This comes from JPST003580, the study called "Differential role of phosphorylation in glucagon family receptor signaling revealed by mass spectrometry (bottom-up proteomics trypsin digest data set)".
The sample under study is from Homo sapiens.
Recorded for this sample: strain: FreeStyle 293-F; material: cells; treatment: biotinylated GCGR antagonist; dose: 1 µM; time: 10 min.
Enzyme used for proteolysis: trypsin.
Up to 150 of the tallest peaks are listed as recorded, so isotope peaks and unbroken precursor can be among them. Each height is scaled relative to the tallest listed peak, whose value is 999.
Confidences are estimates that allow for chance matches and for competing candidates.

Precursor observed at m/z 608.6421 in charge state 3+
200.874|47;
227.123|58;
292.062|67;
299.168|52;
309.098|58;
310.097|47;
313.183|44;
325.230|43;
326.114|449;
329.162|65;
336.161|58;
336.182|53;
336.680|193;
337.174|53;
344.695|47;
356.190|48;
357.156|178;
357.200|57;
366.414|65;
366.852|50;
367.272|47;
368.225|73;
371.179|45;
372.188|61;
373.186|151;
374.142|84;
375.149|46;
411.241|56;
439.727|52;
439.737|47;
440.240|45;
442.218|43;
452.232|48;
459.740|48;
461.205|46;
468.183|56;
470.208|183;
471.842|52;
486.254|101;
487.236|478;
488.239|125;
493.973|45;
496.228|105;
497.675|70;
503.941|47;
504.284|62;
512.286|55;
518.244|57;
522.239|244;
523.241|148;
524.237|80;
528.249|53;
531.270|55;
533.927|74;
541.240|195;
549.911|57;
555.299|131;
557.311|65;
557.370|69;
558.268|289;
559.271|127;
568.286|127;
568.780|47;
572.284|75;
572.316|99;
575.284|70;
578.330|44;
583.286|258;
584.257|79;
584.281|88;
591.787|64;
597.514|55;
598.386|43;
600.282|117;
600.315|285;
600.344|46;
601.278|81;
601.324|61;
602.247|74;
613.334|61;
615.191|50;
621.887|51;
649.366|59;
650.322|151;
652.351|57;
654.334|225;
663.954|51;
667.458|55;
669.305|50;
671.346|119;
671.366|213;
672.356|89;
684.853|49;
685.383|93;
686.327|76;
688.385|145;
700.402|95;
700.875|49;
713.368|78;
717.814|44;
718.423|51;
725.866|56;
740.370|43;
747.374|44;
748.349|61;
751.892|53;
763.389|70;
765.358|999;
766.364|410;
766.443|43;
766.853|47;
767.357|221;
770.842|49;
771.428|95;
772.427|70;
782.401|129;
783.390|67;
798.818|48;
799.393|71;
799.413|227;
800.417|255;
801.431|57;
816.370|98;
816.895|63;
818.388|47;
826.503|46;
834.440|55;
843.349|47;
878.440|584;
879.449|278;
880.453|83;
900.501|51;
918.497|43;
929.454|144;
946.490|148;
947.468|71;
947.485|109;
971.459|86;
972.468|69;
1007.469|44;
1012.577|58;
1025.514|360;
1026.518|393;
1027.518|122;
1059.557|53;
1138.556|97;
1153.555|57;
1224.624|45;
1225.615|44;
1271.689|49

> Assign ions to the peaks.
299.17 b3+, 326.11 y2+, 356.19 b4+, 357.16 int PVC[Carbamidomethyl], 373.19 int AGML, 439.73 y7++, 470.21 b5-NH3+, 487.24 b5+, 488.24 b5+ iso1, 522.24 y4+, 523.24 y4+ iso1, 568.29 y9-H2O++, 568.78 y9-NH3++, 583.29 b6-NH3+, 600.32 b6+, 601.32 b6+ iso1, 650.32 y5+, 654.33 b7-NH3+, 671.35 b7+, 725.87 y12-H2O++, 763.39 y13++, 765.36 y6+, 766.36 y6+ iso1, 782.40 b8-NH3+, 799.41 b8+, 878.44 y7+, 879.45 y7+ iso1, 880.45 y7+ iso2, 929.45 b9-NH3+, 946.49 b9+, 947.49 b9+ iso1, 1025.51 y8+, 1026.52 y8+ iso1, 1027.52 y8+ iso2, 1059.56 b10+, 1153.56 y9+, 1224.62 y10+

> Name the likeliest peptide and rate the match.
INAGMLAQFIDKPVC[Carbamidomethyl]F (confidence 99%)

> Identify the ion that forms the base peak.
The peak at m/z 765.358 is assigned to y6+, which represents the last 6 residues (DKPVCF), charge 1+.